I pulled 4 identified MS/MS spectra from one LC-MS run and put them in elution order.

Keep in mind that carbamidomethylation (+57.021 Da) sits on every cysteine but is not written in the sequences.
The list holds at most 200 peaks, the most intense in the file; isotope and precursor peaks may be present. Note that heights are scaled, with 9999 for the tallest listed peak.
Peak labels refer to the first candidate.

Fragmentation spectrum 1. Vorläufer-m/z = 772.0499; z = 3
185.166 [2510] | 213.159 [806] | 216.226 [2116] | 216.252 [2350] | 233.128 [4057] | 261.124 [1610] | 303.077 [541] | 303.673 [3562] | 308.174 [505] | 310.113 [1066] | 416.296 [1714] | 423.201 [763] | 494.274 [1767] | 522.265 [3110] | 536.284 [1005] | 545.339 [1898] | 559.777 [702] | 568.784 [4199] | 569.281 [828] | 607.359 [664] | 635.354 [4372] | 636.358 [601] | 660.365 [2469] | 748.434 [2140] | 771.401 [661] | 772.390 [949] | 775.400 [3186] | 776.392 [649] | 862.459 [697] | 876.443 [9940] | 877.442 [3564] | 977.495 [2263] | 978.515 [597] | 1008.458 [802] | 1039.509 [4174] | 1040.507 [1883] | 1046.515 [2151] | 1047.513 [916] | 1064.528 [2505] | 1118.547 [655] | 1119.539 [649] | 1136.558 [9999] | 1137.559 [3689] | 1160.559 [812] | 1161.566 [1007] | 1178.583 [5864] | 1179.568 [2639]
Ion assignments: 416.296 = y3 | 545.339 = y4 | 660.365 = y5 | 775.400 = y6 | 876.443 = y7 | 1039.509 = y8 | 1136.558 = y9 | 568.784 = y9++ | 213.159 = b2 | 522.265 = b5 | 635.354 = b6 | 748.434 = b7 | 977.495 = b9 | 1064.528 = b10 | 1178.583 = b11 | 1118.547 = y9-H2O | 559.777 = y9-H2O++ | 1046.515 = b10-H2O | 1160.559 = b11-H2O | 1161.566 = b11-NH3 | 185.166 = a2 | 494.274 = a5 | 607.359 = a6 | 233.128 = PY-CO internal | 261.124 = PY internal | 308.174 = GHI internal | 310.113 = DGH internal | 423.201 = LDGH internal | 569.281 = y9++ isotope | 636.358 = b6 isotope | 877.442 = y7 isotope | 1040.507 = y8 isotope | 1047.513 = b10-H2O isotope | 1137.559 = y9 isotope
What it could be:
* VLDGHIINDSNPYTDDEIRK 0.99
Calculated monoisotopic mass: 2313.1237 Da | Cleavages seen: 13 of 19

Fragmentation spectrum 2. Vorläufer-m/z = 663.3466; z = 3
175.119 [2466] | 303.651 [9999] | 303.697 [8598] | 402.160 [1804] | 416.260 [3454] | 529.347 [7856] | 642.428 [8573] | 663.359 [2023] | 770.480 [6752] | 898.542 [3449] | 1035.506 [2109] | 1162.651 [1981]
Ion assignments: 175.119 = y1 | 416.260 = y3 | 529.347 = y4 | 642.428 = y5 | 770.480 = y6 | 898.542 = y7 | 1162.651 = y9
What it could be:
* NSNSIFYTYQQLIQLR 0.90
Calculated monoisotopic mass: 1987.0163 Da | Cleavages seen: 7 of 15 | From protein: Glucan 1,6-alpha-glucosidase (dexB, Q99040) | Location: 440-455 | Organism: Streptococcus mutans

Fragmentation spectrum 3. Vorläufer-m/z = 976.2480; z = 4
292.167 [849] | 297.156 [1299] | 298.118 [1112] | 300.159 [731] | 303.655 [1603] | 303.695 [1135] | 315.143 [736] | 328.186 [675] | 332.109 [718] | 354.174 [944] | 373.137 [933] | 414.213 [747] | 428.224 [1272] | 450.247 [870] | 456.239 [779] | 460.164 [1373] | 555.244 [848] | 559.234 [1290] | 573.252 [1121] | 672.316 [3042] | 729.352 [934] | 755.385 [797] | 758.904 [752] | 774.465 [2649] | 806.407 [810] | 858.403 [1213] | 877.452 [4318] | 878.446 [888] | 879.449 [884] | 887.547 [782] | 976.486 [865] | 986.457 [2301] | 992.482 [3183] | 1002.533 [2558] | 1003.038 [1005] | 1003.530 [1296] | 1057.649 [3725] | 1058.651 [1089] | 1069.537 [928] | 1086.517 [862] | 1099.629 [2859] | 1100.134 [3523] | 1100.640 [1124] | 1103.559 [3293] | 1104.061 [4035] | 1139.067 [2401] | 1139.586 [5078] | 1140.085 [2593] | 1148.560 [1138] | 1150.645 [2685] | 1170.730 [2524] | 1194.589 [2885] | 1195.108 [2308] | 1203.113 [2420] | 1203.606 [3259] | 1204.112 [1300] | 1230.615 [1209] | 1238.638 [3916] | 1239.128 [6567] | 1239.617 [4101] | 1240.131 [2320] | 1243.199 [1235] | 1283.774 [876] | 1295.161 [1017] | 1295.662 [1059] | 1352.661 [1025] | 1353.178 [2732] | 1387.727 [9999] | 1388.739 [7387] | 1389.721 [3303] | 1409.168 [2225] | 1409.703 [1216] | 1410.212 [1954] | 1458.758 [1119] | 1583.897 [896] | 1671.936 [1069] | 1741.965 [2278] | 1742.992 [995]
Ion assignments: 450.247 = y4 | 806.407 = y7 | 877.452 = y8 | 992.482 = y9 | 1387.727 = y13 | 1002.533 = y18++ | 1103.559 = y20++ | 1139.067 = y21++ | 1203.113 = y22++ | 1238.638 = y23++ | 1295.161 = y24++ | 1352.661 = y25++ | 1458.758 = y27++ | 559.234 = b5 | 672.316 = b6 | 858.403 = b7 | 986.457 = b8 | 1194.589 = y22-NH3++ | 1409.703 = b12-NH3 | 315.143 = WQ internal | 328.186 = VLD internal | 332.109 = SDE internal | 373.137 = DEQ internal | 414.213 = WQV internal | 460.164 = SDEQ internal | 1003.038 = y18++ isotope | 1104.061 = y20++ isotope | 1203.606 = y22++ isotope | 1204.112 = y22++ 2nd isotope | 1295.662 = y24++ isotope | 1388.739 = y13 isotope
What it could be:
* VSDEQLWQVLDIAQASDFVNQKPGKLDAQVEAFGR 0.90
Calculated monoisotopic mass: 3900.9646 Da | Cleavages seen: 16 of 34 | From protein: ABC transporter ATP-binding protein (IGS65_002850, A0AAX1K4I5) | Location: 435-469 | Organism: Streptococcus mutans

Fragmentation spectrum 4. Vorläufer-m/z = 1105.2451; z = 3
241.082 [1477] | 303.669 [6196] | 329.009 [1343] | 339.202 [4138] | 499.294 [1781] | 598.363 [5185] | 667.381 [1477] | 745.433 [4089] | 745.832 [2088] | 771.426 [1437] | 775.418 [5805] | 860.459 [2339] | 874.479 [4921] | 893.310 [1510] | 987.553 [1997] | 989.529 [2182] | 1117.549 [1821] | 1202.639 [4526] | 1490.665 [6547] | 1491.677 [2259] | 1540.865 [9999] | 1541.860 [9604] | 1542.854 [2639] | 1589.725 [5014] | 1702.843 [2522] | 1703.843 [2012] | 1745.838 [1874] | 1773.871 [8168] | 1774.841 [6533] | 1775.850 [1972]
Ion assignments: 775.418 = y7 | 874.479 = y8 | 987.553 = y9 | 1202.639 = y11 | 1540.865 = y14 | 499.294 = b4 | 598.363 = b5 | 745.433 = b6 | 860.459 = b7 | 1117.549 = b9 | 1490.665 = b12 | 745.832 = b12++ | 1589.725 = b13 | 1702.843 = b14 | 1773.871 = b15 | 339.202 = PLQ internal | 1491.677 = b12 isotope | 1541.860 = y14 isotope | 1542.854 = y14 2nd isotope | 1703.843 = b14 isotope
What it could be:
* RITQVFDQEEEDVLAPLQSQLVSDDVLVK 0.90
Calculated monoisotopic mass: 3312.7089 Da | Cleavages seen: 13 of 28 | From protein: ABC transporter ATP-binding protein (IGS65_002850, A0AAX1K4I5) | Location: 305-333 | Organism: Streptococcus mutans

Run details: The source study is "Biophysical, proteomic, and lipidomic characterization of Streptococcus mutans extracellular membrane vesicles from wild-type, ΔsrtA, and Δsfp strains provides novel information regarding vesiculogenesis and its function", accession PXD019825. The sample material stems from Streptococcus mutans serotype C. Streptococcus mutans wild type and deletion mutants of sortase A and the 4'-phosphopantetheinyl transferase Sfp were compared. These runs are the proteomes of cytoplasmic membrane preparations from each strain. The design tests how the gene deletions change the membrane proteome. Digested with trypsin. MS used: Q Exactive HF.